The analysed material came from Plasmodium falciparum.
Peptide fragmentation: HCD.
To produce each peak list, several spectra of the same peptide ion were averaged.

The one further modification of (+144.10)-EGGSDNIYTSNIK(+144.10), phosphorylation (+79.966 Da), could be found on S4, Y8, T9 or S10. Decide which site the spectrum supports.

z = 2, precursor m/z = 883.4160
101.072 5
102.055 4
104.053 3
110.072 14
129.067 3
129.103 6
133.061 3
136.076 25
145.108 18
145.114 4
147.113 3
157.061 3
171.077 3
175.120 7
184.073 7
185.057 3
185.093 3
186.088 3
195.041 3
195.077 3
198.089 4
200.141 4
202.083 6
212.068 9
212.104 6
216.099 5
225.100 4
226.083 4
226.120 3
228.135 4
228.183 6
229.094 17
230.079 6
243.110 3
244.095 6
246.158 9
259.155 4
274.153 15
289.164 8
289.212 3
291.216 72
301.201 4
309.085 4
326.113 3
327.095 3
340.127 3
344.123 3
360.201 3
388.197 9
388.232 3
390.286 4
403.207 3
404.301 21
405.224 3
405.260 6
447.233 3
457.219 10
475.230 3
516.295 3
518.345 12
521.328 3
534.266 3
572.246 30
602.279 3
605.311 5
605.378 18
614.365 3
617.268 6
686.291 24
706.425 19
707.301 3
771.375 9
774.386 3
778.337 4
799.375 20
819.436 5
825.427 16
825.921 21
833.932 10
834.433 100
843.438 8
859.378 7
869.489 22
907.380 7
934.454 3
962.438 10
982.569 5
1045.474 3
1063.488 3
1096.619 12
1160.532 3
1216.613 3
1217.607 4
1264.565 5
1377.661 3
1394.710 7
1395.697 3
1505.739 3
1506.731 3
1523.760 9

The ion evidence from y6 at 869.489, y7 at 982.569 and y8 at 1096.619 matches a modified S4 and not a modification on Y8. Judged by y5 at 706.425, y6 at 869.489 and y8 at 1096.619, the fit is to S4 and not to T9. S4, not S10, is consistent with y4 at 605.378, y5 at 706.425 and y6 at 869.489. The modification is on S4: (+144.10)-EGGS(+79.97)DNIYTSNIK(+144.10).

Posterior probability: 99%
Peak annotations: immonium E = 102.055 | immonium Y = 136.076 | tag ion = 145.108 | internal SN-H2O = 184.073 | internal NI-CO = 200.141 | internal SN = 202.083 | internal NI = 228.135 | internal DN = 230.079 | a1 = 246.158 | b1 = 274.153 | y1 = 291.216 | a3 = 360.201 | b3 = 388.197 | y2 = 404.301 | b4-H3PO4 = 457.219 | y3 = 518.345 | b5-H3PO4 = 572.246 | y4 = 605.378 | b6-H3PO4 = 686.291 | y5 = 706.425 | b7-H3PO4 = 799.375 | precursor-H3PO4++ = 834.433 | y6 = 869.489 | b8-H3PO4 = 962.438 | y7 = 982.569 | b9-H3PO4 = 1063.488 | y8 = 1096.619 | b11-H3PO4 = 1264.565 | y12-H3PO4 = 1394.710 | y12-H3PO4 isotope = 1395.697